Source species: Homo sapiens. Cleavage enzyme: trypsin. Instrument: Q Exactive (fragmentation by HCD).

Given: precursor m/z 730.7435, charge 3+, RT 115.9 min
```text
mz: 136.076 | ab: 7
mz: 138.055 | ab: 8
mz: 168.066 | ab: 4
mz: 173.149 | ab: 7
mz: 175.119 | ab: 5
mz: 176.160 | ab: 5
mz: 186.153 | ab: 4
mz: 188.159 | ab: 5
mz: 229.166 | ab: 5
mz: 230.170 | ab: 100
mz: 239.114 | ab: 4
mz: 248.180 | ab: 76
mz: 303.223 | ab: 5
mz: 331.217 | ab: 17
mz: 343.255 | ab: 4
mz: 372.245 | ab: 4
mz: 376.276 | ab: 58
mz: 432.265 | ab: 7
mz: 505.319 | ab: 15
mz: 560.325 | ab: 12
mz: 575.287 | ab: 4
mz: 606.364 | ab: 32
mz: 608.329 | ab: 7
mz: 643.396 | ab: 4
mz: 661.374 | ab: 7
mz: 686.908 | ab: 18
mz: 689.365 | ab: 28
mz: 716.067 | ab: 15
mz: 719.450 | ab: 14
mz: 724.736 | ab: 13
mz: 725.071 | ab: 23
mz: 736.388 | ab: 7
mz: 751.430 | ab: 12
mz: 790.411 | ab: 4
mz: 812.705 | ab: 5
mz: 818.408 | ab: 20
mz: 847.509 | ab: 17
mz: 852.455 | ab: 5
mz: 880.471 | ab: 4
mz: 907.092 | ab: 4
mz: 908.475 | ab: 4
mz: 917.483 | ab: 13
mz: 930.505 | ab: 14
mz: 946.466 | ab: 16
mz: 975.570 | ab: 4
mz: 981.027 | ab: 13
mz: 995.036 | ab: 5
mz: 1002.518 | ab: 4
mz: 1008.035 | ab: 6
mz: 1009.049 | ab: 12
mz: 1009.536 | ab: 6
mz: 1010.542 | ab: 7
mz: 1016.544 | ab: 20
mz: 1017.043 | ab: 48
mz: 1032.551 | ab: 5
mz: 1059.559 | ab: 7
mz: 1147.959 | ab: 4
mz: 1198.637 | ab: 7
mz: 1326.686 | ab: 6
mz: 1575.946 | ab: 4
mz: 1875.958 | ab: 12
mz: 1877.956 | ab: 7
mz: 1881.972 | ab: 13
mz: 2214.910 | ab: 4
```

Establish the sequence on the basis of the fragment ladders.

Precursor neutral mass is 2189.209 Da (m/z 730.7435, charge state 3+).

y-ion ladder, read starting at the C-terminus, from H2O plus a proton (19.018):
y1 376.276: +357.258 = K(+229.16)
y2 505.319: +129.043 = E
y3 606.364: +101.045 = T
y4 719.450: +113.086 = L/I
y5 847.509: +128.059 = Q
y6 975.570: +128.061 = Q
MH+ exceeds the last y ion by 1214.65, corresponding to residues not identified by this step

The b ions, taken from the N-terminus, build up from a proton (1.007):
b1 331.217: +330.210 = T with the terminal +229.16
b2 432.265: +101.048 = T
b3 560.325: +128.060 = Q
b4 689.365: +129.040 = E
b5 818.408: +129.043 = E
b6 946.466: +128.058 = Q
b7 1059.559: +113.093 = L/I

b 1059.559 plus y 975.570 differs from the neutral mass plus two protons by 156.09 = R

The sequence assigned to this spectrum is [+229.1629]-TTQEEQLRQQITEK[+229.1629], and its computed mass is 2189.206 Da. The mass differences alone cannot distinguish L from I.

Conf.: very high, 99%
Assignments: 376.28 y1+, 505.32 y2+, 606.36 y3+, 719.45 y4+, 847.51 y5+, 975.57 y6+, 686.91 y9++, 751.43 y10++, 930.51 y13++, 331.22 b1+, 432.27 b2+, 560.33 b3+, 689.37 b4+, 818.41 b5+, 946.47 b6+, 1059.56 b7+, 608.33 b8++, 736.39 b10++, 1326.69 b9-NH3+, 303.22 a1+, 661.37 a4+, 790.41 a5+, 724.74 prec-H2O+++, 725.07 prec-NH3+++, 230.17 cleaved tag